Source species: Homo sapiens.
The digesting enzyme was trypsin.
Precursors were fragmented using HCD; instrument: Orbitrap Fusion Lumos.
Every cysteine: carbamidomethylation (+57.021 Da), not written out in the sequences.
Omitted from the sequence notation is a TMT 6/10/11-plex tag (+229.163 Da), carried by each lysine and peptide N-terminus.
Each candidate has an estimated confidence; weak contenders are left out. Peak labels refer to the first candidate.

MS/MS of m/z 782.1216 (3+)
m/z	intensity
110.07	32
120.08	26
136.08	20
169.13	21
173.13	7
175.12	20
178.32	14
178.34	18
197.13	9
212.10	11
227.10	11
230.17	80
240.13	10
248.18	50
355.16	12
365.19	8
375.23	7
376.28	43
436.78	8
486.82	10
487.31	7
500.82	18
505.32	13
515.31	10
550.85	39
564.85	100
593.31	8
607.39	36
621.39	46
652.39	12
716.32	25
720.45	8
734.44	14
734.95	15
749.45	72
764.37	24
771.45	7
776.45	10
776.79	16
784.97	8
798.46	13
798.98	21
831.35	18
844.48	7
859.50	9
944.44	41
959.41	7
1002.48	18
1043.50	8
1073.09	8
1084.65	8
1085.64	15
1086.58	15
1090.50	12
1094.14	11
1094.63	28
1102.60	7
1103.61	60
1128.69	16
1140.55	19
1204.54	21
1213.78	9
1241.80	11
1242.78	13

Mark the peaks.
| m/z | ion |
|---|---|
| 376.28 | y1 |
| 505.32 | y2 |
| 652.39 | y3 |
| 749.45 | y4 |
| 375.23 | y4²⁺ |
| 1103.61 | y7 |
| 515.31 | b3 |
| 436.78 | b4²⁺ |
| 500.82 | b5²⁺ |
| 1128.69 | b6 |
| 564.85 | b6²⁺ |
| 621.39 | b7²⁺ |
| 734.44 | b9²⁺ |
| 859.50 | y5-H2O |
| 1086.58 | y7-NH3 |
| 487.31 | a3 |
| 776.45 | precursor-NH3³⁺ |
| 355.16 | int(PEQ) |
| 120.08 | imm. F |
| 230.17 | cleaved tag |
| 734.95 | b9²⁺ iso1 |
| 776.79 | precursor-NH3³⁺ iso1 |

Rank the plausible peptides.
GVEKQQLPEQPFEK
ID confidence: very strong